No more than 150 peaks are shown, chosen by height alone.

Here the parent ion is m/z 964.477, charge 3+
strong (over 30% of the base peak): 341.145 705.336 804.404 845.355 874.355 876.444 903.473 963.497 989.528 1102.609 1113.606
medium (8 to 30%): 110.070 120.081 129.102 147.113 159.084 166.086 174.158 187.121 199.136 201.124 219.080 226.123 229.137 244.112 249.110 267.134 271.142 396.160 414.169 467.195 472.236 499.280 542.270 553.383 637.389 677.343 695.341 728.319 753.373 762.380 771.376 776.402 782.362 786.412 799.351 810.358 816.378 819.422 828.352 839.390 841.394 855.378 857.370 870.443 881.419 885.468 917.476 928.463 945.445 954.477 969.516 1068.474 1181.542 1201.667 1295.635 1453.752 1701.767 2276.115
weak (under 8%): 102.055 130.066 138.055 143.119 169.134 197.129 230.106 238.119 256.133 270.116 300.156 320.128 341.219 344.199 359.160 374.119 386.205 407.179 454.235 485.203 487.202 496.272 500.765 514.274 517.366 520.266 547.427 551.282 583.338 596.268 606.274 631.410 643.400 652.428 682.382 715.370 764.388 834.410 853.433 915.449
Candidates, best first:
1. VSFAHYVVPLPQDPSAVDEELLAM[Oxidation]TF | fairly confident, 90%
Elemental formula: C133H199N29O41S | Explained intensity: 34% | Specificity: one end was not made by the enzyme
Interpreted peaks: b8 = 903.473; b10 = 1113.606; b7 = 804.404; int PQD = 341.145; b6 = 705.336; immonium F = 120.081; b15²⁺ = 819.422; b21-H2O = 2276.115; b13 = 1453.752; y2 = 267.134; b5 = 542.270; immonium H = 110.070; y3-H2O = 396.160; y4-H2O = 467.195; a6 = 677.343; y1 = 166.086; b8-H2O = 885.468; y3 = 414.169; int PQDPSA = 596.268; int PLPQD = 551.282; y4 = 485.203; b9²⁺ = 500.765; immonium E = 102.055; a5 = 514.274; int DEE = 374.119; int DEEL = 487.202; int AM[Oxidation]T = 320.128

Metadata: Proteins were proteolysed with trypsin.